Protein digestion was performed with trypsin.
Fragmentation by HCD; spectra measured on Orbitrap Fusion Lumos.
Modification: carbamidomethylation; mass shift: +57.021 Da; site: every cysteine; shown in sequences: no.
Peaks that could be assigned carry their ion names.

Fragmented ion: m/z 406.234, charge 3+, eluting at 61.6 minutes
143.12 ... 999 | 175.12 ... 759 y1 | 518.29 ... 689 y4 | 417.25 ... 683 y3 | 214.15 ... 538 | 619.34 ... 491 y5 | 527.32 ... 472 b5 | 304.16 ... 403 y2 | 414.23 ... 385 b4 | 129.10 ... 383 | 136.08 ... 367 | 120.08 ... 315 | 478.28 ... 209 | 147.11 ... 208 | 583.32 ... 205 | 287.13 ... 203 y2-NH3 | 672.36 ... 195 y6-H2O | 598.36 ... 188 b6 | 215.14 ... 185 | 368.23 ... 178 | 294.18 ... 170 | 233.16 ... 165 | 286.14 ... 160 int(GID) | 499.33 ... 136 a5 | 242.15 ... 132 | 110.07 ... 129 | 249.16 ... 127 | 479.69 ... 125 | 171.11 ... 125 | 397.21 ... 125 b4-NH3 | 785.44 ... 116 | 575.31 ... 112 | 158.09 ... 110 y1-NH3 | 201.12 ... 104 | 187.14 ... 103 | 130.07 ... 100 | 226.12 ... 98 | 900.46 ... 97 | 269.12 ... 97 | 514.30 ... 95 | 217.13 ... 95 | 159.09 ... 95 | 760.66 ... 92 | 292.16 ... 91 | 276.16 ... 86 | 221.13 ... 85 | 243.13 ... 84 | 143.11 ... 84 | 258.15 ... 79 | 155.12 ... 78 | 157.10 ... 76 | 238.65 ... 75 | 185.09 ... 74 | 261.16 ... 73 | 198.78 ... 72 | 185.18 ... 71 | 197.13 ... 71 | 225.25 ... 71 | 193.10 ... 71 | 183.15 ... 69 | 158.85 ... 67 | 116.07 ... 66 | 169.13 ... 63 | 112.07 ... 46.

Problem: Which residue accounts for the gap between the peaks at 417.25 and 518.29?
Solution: The step is 101.04; threonine (T) has residue mass 101.05 and matches it.

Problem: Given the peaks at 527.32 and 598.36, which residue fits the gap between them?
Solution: The observed gap, 71.04, agrees with the residue mass of alanine (A), 71.04.

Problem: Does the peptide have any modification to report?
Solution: No modifications to list.

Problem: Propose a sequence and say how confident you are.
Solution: KGIDLATTLER
Posterior probability: 0.99

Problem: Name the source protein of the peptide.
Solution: Phototropin-1 (PHOT1, O48963), residues 462 to 472 (not unique: other genes encoding it, 3).

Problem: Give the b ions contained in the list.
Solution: b4, b5 and b6.

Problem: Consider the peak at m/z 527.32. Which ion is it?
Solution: Ion: b5. m/z: 527.32. Corresponds to the first 5 residues (KGIDL), charge 1+.

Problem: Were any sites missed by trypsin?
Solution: The sequence shows 1: after K1.